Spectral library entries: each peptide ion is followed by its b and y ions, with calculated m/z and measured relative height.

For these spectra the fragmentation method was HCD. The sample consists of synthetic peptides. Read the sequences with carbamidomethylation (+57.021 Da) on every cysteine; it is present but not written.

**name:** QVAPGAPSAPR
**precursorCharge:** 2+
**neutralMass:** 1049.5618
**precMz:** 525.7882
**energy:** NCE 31
   Ion m/z    rel_int      label
================================
   175.119         69         y1
   272.172          6         y2
   299.171          4         b3
   299.669          1       y6++
   328.180          4       y7++
   396.224          2         b4
   453.246          2         b5
   527.294        100         y5
   621.336          2         b7
   708.367          3         b8

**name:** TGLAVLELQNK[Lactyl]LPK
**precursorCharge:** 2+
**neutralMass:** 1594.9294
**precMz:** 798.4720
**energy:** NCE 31
   Ion m/z    rel_int      label
================================
   147.113         53         y1
   244.166         92         y2
   272.160        100         b3
   343.198         57         b4
   357.250         11         y3
   442.266         70         b5
   671.409         21         y5
   684.393         26         b7
   797.477         55         b8
   912.551         45         y7
  1041.594         27         y8
  1154.678         33         y9
  1253.746         29        y10
  1324.783          6        y11

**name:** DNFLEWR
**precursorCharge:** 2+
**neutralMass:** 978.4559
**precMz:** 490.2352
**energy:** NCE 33
   Ion m/z    rel_int      label
================================
   175.119         39         y1
   230.077         87         b2
   302.166          1       y4++
   361.198        100         y2
   377.146         11         b3
   490.241         96         y3
   603.325         88         y4
   750.393         70         y5
   864.436          1         y6

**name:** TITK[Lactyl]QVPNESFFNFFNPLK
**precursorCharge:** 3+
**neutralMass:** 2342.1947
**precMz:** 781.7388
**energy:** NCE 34
   Ion m/z    rel_int      label
================================
   147.113         52         y1
   215.139         43         b2
   260.197         19         y2
   357.250        100         y3
   471.293         43         y4
   516.303         13         b4
   618.361         49         y5
   644.361         22         b5
   743.430         51         b6
   765.429         42         y6
   879.472         70         y7
  1026.541         59         y8
  1173.609         29         y9
  1260.641         23        y10

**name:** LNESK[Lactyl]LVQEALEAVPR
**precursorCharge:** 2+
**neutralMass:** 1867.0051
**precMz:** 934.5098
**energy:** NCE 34
   Ion m/z    rel_int      label
================================
   175.119         26         y1
   228.134         26         b2
   272.172         61         y2
   357.177         19         b3
   371.240         17         y3
   442.277         25         y4
   444.209          3         b4
   571.320         17         y5
   644.325         11         b5
   684.404         15         y6
   755.441         28         y7
   757.409          7         b6
   856.477          3         b7
   884.484         37         y8
  1012.542         90         y9
  1111.611        100        y10
  1224.695         84        y11
  1424.811         22        y12
  1511.843         21        y13
  1640.885          6        y14

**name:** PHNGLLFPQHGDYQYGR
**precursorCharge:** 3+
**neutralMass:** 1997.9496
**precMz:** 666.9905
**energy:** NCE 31
   Ion m/z    rel_int      label
================================
   175.119        100         y1
   232.140         12         y2
   235.119         76         b2
   349.162         18         b3
   395.204         14         y3
   406.183          6         b4
   498.220         32       y8++
   519.267         12         b5
   523.262          6         y4
   610.776         15      y10++
   632.352         11         b6
   657.323          4      b12++
   684.310         27      y11++
   686.326          8         y5
   740.852          8      y12++
   779.420         15         b7
   797.394          2      y13++
   802.884          6      b14++
   825.905         10      y14++
   858.374         58         y7
   876.473          1         b8
   882.926         11      y15++
   995.433         33         y8
  1004.531          5         b9
  1123.492         14         y9
  1198.612          1        b11
  1220.544         35        y10
  1367.613          3        y11

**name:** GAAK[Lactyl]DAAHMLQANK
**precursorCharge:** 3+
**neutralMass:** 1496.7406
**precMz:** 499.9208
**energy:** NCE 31
   Ion m/z    rel_int      label
================================
   129.066        100         b2
   147.113         78         y1
   200.103         13         b3
   287.171          8       y5++
   332.193         11         y3
   421.221         20       y7++
   456.740          7       y8++
   460.251          4         y4
   463.213          2       b9++
   492.258         93       y9++
   515.246          3         b5
   519.755          3      b10++
   549.772         81      y10++
   573.336         15         y5
   583.785          1      b11++
   649.830         65      y11++
   685.348         94      y12++
   704.376         24         y6
   841.435         18         y7
   912.472         22         y8
   925.420          2         b9
   983.509          4         y9
  1038.504         11        b10
  1098.536         11        y10
  1166.562          3        b11

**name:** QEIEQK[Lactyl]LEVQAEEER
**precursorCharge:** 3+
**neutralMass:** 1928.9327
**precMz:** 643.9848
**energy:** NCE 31
   Ion m/z    rel_int      label
================================
   175.119        100         y1
   258.108          8         b2
   281.627          1       y4++
   304.162         15         y2
   317.146          1       y5++
   371.193          8         b3
   381.175          2       y6++
   414.709         14       b6++
   471.251          6       b7++
   562.247          6         y4
   628.294         12         b5
   633.284         31         y5
   715.860          1      y11++
   761.342         16         y6
   813.896          2      b13++
   828.410         15         b6
   860.411         23         y7
   941.494          2         b7
   989.453         21         y8
  1070.536          4         b8
  1102.537          2         y9

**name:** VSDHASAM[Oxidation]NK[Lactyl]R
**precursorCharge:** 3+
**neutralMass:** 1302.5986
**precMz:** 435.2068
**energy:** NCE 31
   Ion m/z    rel_int      label
================================
   175.119         30         y1
   187.108          9         b2
   188.121          2       y2++
   245.143          4       y3++
   255.619          2       b5++
   299.135          8       b6++
   302.135          2         b3
   334.654          1       b7++
   375.235         39         y2
   489.278         54         y3
   501.743         40       y8++
   510.231         15         b5
   559.256          6       y9++
   565.251          8      b10++
   597.263         11         b6
   602.772        100      y10++
   636.313         14         y4
   668.300         13         b7
   707.350          9         y5
   794.383         25         y6
   815.335          5         b8
   865.420         24         y7
  1002.479          3         y8

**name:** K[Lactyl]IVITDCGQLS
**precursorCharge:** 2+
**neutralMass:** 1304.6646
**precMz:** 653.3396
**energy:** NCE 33
   Ion m/z    rel_int      label
================================
   106.050          2         y1
   219.134         41         y2
   314.207         68         b2
   347.193          3         y3
   371.721          4       b6++
   413.276        100         b3
   480.247          2       b8++
   526.360         51         b4
   627.408         29         b5
   742.435         29         b6
   959.487         12         b8

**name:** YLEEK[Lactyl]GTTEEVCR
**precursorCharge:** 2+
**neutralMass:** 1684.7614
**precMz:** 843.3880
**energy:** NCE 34
   Ion m/z    rel_int      label
================================
   175.119         58         y1
   277.155        100         b2
   406.197         32         b3
   535.240         11         b4
   676.317          5      b11++
   951.420         51         y8

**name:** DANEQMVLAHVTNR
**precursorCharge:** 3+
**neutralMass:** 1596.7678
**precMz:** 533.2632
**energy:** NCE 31
   Ion m/z    rel_int      label
================================
   175.119        100         y1
   187.071         21         b2
   289.162         26         y2
   301.114          4         b3
   313.672          9       y5++
   349.191          2       y6++
   390.210          8         y3
   405.733          8       y7++
   430.157          7         b4
   455.267         20       y8++
   520.787          9       y9++
   558.215          1         b5
   584.816          5      y10++
   626.337         26         y5
   649.338         11      y11++
   655.314         21      b12++
   697.374         22         y6
   810.458         18         y7
   901.408          1         b8
   909.526          6         y8
  1040.567          6         y9

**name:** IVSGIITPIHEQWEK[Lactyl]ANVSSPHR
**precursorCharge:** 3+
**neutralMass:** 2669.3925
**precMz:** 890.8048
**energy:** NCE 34
   Ion m/z    rel_int      label
================================
   175.119         77         y1
   213.160         77         b2
   300.192         15         b3
   357.213         48         b4
   409.231         40         y3
   470.297         28         b5
   496.263         30         y4
   583.295         85         y5
   682.363         23         y6
   796.406         46         y7
   867.443         73         y8
   888.924         69      y14++
   945.466          5      y15++
   993.993        100      y16++
  1044.516         61      y17++
  1067.559         45         y9
  1101.059         35      y18++
  1157.601         11      y19++
  1186.111         19      y20++
  1196.602         42        y10
  1229.627         87      y21++
  1279.161          8      y22++
  1382.681         47        y11
  1510.740         38        y12
  1639.782         47        y13
  1776.841         23        y14
  1986.978         25        y16

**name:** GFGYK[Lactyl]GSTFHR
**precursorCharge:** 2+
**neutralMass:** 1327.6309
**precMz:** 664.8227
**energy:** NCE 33
   Ion m/z    rel_int      label
================================
   175.119         21         y1
   205.097         15         b2
   262.119         22         b3
   312.178         10         y2
   425.182          2         b4
   452.735         19       y7++
   459.246          6         y3
   534.267          9       y8++
   560.294          8         y4
   562.778          6       y9++
   636.312          3      y10++
   647.326         15         y5
   704.347        100         y6
   904.464         54         y7
  1124.548         33         y9